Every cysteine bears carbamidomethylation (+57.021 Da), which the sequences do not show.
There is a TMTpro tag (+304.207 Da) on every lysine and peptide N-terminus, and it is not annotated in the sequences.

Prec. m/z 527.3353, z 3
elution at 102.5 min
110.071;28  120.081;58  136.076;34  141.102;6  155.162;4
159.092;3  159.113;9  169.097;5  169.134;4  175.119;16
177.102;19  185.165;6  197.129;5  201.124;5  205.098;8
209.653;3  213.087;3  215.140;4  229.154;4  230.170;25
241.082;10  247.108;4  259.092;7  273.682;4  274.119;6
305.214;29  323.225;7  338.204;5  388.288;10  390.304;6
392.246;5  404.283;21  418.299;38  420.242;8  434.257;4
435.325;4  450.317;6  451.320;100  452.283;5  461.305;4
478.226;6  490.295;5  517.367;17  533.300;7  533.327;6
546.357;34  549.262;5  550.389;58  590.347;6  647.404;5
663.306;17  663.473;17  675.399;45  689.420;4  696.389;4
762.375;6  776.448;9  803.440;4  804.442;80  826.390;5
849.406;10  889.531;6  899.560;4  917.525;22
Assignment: LQEELLVK, probability 0.99
Mods: only the fixed ones
Chemical formula: C60[13C]14H128N12[15N]4O20
Calculated monoisotopic mass: 1578.9842 Da
Error: -0.1 ppm
Intensity explained: 51%
Matched peaks:
- int. EE-H2O, 241.082
- int. EE, 259.092
- whole tag, 305.214
- a1, 390.304
- b1, 418.299
- y1, 451.320
- b2, 546.357
- y2, 550.389
- a3, 647.404
- y3, 663.473
- b3, 675.399
- a4, 776.448
- b4, 804.442
- a5, 889.531
- b5, 917.525

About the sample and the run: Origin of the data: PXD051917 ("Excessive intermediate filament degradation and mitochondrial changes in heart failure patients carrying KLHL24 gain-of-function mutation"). Organism of origin: Homo sapiens. Proteolysis: trypsin. Spectra were recorded on Orbitrap Exploris 480 using HCD fragmentation.